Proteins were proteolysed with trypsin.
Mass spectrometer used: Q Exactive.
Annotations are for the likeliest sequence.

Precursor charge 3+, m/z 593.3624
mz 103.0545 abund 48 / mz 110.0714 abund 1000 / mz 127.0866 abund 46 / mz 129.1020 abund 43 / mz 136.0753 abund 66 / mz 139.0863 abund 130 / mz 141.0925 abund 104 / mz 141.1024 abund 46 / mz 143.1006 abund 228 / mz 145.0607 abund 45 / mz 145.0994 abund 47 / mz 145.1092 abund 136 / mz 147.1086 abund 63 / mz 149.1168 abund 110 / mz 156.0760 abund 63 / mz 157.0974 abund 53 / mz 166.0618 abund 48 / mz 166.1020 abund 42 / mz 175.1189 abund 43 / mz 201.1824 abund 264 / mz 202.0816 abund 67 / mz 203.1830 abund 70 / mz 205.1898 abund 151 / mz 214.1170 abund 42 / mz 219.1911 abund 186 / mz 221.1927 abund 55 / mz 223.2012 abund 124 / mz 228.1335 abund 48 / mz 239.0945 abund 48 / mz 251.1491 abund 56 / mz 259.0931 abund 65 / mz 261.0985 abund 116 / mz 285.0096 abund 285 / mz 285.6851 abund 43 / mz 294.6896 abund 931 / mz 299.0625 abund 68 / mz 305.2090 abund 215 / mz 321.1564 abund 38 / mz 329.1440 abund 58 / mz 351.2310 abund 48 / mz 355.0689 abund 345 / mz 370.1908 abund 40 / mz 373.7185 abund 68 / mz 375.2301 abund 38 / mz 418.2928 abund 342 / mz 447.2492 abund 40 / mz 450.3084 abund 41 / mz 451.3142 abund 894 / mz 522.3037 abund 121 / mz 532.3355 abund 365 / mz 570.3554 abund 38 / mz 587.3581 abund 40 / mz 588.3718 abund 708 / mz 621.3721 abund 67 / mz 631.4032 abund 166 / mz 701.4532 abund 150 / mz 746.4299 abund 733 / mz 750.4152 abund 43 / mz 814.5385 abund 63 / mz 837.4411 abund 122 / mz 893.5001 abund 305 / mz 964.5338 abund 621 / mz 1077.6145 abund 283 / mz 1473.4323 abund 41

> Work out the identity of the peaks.
  451.3142 y_1
  588.3718 y_2
  294.6896 y_2(2+)
  701.4532 y_3
  351.2310 y_3(2+)
  814.5385 y_4
  418.2928 b_1
  532.3355 b_2
  631.4032 b_3
  746.4299 b_4
  893.5001 b_5
  964.5338 b_6
  1077.6145 b_7
  587.3581 prec-H2O(3+)
  214.1170 int NV
  251.1491 int IH
  329.1440 int NVD
  110.0714 immonium H
  305.2090 cleaved tag

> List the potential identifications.
  [+304.2054]-LNVDFALIHK[+304.2054] (0.99)